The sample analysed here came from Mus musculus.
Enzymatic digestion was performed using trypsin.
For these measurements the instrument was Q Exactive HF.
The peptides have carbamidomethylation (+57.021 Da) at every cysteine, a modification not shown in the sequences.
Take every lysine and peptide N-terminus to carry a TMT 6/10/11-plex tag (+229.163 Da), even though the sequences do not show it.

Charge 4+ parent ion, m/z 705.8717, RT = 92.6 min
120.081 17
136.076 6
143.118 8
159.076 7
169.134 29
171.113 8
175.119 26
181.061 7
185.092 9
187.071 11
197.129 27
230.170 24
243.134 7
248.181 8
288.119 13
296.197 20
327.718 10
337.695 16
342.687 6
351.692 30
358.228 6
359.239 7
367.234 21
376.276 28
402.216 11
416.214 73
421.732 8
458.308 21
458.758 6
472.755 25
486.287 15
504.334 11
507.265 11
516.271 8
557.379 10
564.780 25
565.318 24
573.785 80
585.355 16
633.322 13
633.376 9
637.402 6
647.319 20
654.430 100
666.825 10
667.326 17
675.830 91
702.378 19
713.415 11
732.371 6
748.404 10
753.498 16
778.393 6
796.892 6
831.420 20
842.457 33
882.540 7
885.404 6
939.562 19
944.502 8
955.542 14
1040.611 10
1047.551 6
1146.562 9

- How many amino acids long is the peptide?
  The peptide is 24 residues long.

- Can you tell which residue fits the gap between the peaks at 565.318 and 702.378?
  The residue matching the gap of 137.060 is histidine (H), residue mass 137.059.

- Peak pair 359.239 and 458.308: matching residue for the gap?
  Difference 99.069, in line with valine (V) (residue mass 99.068).

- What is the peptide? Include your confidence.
  TFSHELSDFGLESTTGEVPVVAIR - confident

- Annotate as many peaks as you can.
  120.08 → immonium F
143.12 → internal GL-CO
159.08 → internal TG
169.13 → internal VP-CO
171.11 → internal GL
175.12 → y1
187.07 → internal GE
197.13 → internal VP
230.17 → cleaved tag
243.13 → internal EL
288.12 → internal TGE
296.20 → internal VPV
327.72 → y6^2
342.69 → b4-H2O^2
351.69 → b4^2
359.24 → y3
367.23 → internal PVVA
416.21 → b5^2
458.31 → y4
472.76 → b6^2
507.27 → b7-H2O^2
516.27 → b7^2
557.38 → y5
564.78 → b8-H2O^2
565.32 → b3
573.79 → b8^2
637.40 → y6-NH3
647.32 → b9^2
654.43 → y6
666.83 → b10-H2O^2
675.83 → b10^2
702.38 → b4
732.37 → b11^2
753.50 → y7
796.89 → b12^2
831.42 → b5
882.54 → y8
939.56 → y9
944.50 → b6
1040.61 → y10
1146.56 → b8
Probably mixed in: QQVQELLGELDEQK (3+), giving y1 376.28, b2 486.29, y2 504.33, b3 585.36, y3 633.38, b4 713.42, y4 748.40, b5 842.46, b6 955.54, y7 1047.55